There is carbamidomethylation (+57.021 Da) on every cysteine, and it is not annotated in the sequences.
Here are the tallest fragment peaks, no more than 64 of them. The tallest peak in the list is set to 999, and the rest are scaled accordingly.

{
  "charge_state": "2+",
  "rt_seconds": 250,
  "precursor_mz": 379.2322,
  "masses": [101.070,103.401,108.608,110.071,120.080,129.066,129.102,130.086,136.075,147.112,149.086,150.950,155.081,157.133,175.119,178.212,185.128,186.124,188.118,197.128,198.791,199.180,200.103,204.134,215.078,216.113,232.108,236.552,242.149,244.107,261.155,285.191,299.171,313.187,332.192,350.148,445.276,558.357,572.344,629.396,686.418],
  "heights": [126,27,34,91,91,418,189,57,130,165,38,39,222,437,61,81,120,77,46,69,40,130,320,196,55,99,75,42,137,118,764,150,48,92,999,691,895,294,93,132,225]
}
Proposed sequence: QALLAGGK (99%)
Modifications: none
Formula: C33H60N10O10
Calculated mass: 756.4494 Da
Mass error: +0.6 ppm
Matched intensity: 69%
Bonds covered: 7 of 7
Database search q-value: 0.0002
Annotation: 101.070 is a1 | 129.066 is AG internal | 129.102 is y1-H2O | 130.086 is y1-NH3 | 147.112 is y1 | 157.133 is AL-CO internal | 185.128 is AL internal | 186.124 is y2-H2O | 200.103 is b2 | 204.134 is y2 | 242.149 is LAG internal | 261.155 is y3 | 285.191 is a3 | 299.171 is LAGG internal | 313.187 is b3 | 332.192 is y4 | 445.276 is y5 | 558.357 is y6 | 629.396 is y7

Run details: Digestion was done with trypsin. MS/MS acquired on Orbitrap Fusion Lumos.